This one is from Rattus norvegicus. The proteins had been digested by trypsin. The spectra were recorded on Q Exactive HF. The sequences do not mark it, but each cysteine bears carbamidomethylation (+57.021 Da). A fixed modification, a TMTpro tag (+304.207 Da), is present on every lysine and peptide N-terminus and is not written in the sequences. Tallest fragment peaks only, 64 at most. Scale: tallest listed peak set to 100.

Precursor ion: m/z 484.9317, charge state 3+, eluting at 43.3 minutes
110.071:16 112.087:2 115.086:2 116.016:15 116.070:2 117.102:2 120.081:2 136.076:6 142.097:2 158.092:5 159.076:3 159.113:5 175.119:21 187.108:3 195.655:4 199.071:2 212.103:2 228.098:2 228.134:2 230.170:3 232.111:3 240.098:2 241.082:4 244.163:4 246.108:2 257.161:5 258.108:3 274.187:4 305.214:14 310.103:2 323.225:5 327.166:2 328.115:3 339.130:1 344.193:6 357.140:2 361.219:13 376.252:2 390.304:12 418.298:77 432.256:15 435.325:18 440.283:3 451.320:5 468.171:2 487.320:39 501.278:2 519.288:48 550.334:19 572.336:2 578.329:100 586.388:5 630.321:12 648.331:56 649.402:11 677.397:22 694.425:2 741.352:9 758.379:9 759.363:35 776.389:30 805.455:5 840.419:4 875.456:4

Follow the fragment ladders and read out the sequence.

The precursor at m/z 484.9317, charge 3+, has a neutral mass of 1451.773 Da.

The y series goes from the C-terminus, and its starting value is water plus a proton (19.018):
y1 175.119: +156.101 = R
y2 274.187: +99.068 = V
y3 361.219: +87.032 = S
y4 432.256: +71.037 = A
y5 519.288: +87.032 = S
y6 648.331: +129.043 = E
y7 776.389: +128.058 = Q
y8 875.456: +99.067 = V
From: last y ion; to: whole peptide (MH+); difference: 577.32 = possibly C(+57.02) + L/I, or S + W, after taking off the terminal +304.21 (order not shown)

Reading from the N-terminal end, the b series starts at a proton (1.007):
b1 418.298: +417.291 = L/I with the terminal +304.21
b2 578.329: +160.031 = C(+57.02)
b3 677.397: +99.068 = V
b4 805.455: +128.058 = Q

Record: peptide LCVQESASVR, matched; mass 1451.773 Da, calculated. The steps do not tell L from I, so the letters chosen there are not shown by the ladders.

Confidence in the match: 99%
What each peak is: 112.087 immonium R-NH3, 158.092 y(1)-NH3, 159.076 internal SA, 159.113 internal SV-CO, 175.119 y(1), 187.108 internal SV, 228.098 internal SAS-H2O, 228.134 internal VQ, 240.098 internal QE-H2O, 246.108 internal SAS, 257.161 y(2)-NH3, 258.108 internal QE, 274.187 y(2), 305.214 intact tag, 344.193 y(3)-NH3, 361.219 y(3), 390.304 a(1), 418.298 b(1), 432.256 y(4), 501.278 y(5)-H2O, 519.288 y(5), 550.334 a(2), 578.329 b(2), 630.321 y(6)-H2O, 648.331 y(6), 649.402 a(3), 677.397 b(3), 758.379 y(7)-H2O, 759.363 y(7)-NH3, 776.389 y(7), 805.455 b(4), 875.456 y(8)